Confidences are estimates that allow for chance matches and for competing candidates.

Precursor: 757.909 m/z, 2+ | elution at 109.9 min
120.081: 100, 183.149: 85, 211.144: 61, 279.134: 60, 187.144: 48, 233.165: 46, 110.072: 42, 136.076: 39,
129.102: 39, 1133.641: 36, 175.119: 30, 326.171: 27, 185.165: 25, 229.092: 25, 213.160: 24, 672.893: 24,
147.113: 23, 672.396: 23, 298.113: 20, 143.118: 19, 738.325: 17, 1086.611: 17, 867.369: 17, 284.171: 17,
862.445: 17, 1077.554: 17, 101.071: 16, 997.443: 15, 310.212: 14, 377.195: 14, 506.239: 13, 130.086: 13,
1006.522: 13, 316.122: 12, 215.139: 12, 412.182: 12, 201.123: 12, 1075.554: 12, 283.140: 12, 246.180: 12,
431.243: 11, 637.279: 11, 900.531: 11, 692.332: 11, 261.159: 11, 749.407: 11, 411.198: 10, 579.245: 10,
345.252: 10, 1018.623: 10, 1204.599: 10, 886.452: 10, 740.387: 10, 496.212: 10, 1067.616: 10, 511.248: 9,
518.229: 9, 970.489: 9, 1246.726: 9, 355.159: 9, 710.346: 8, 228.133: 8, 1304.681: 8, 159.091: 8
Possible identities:
1) NNSLWDKLIFHK (99%)
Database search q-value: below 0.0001 | Residues the ladder does not order: D6-I9
Peak annotations:
imm. H: 110.072
imm. F: 120.081
y1-18: 129.102
y1-17: 130.086
y1: 147.113
imm. W: 159.091
b2: 229.092
y2: 284.171
b3-18: 298.113
b3: 316.122
b4-18: 411.198
b4-17: 412.182
y3: 431.243
parent-17^2: 749.407
y7: 900.531
y8: 1086.611

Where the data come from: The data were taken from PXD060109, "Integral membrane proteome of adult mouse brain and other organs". Material from Mus musculus was analysed. Sample details: genotype: wild type; material: lung; extract: integral membrane fraction (carbonate-extracted); time: adult. The protease used was trypsin.